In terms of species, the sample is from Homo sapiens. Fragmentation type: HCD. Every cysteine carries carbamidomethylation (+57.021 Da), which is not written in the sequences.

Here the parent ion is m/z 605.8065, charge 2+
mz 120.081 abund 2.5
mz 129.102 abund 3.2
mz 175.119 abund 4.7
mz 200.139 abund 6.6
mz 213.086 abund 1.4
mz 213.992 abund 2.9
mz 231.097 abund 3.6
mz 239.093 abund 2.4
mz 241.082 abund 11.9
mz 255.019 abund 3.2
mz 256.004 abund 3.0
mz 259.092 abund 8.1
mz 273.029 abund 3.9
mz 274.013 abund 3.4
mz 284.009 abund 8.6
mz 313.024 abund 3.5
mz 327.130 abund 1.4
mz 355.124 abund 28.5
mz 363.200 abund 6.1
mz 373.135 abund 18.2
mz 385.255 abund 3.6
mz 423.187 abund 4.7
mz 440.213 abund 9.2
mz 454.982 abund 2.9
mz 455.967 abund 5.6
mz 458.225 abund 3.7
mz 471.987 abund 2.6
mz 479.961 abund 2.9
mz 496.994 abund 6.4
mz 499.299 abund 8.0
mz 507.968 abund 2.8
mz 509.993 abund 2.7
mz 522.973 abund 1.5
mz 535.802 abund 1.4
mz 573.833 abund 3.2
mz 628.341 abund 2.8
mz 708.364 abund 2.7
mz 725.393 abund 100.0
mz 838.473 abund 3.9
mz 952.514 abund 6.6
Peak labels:
175.119	y1
231.097	a2
241.082	b2-H2O
259.092	b2
355.124	b3-H2O
363.200	y6++
373.135	b3
385.255	y3
499.299	y4
628.341	y5
708.364	y6-NH3
725.393	y6
838.473	y7
952.514	y8
Sequence: EENIPENPLR
Reliability: 0.99
Molecular formula: C51H83N15O19
Error: -0.4 ppm
Explained intensity: 69%
Residues whose order the peaks leave open: P8-L9